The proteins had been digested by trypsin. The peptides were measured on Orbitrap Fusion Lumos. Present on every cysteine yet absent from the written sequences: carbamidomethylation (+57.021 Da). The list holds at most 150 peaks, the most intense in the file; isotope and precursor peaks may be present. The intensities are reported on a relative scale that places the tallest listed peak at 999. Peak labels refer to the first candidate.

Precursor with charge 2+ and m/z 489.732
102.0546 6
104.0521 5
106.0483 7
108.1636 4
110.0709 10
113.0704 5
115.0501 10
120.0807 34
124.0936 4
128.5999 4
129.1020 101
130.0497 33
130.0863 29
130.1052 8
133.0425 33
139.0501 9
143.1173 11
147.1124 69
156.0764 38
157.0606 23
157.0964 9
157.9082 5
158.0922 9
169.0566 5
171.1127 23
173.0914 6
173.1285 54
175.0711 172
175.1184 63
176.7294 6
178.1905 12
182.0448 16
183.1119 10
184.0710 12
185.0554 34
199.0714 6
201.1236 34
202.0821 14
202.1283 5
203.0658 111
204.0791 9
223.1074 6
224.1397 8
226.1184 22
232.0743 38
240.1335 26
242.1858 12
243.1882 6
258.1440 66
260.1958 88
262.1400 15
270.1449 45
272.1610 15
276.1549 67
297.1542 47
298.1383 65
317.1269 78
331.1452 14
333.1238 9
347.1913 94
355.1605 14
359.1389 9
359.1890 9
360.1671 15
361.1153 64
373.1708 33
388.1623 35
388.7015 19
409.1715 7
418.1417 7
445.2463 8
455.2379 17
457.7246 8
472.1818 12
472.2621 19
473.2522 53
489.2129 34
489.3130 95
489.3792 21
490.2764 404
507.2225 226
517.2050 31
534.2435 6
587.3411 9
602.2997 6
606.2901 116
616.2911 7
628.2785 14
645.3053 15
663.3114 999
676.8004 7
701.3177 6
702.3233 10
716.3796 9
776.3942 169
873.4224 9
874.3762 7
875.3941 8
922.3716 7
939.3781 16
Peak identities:
147.1124	y1 +K
276.1549	y2 +E
347.1913	y3 +A
507.2225	y4 +C
606.2901	y5 +V
663.3114	y6 +G
776.3942	y7 +I
388.7015	y7 2+
203.0658	b2 +DS
373.1708	b4 +IG
129.1020	y1-H2O
130.0863	y1-NH3
258.1440	y2-H2O
489.2129	y4-H2O
645.3053	y6-H2O
185.0554	b2-H2O
298.1383	b3-H2O
355.1605	b4-H2O
175.0711	a2
143.1173	IG-CO internal
157.0964	GV internal
171.1127	IG internal
173.1285	SI-CO internal
183.1119	SI-H2O internal
201.1236	SI internal
204.0791	CA-CO internal
232.0743	CA internal
317.1269	GVC internal
331.1452	VCA internal
361.1153	CAE internal
388.1623	GVCA internal
102.0546	Imm-E
133.0425	Imm-C(cam)
130.1052	y1-H2O M+1
202.1283	SI internal M+1
Sequence: DSIGVCAEK - high, 99%
Modified residues: only the fixed ones | Formula: C39H67N11O16S | Calculated monoisotopic mass: 977.4488 Da | Explained intensity: 66% | Backbone bonds with an ion: 7 of 8 | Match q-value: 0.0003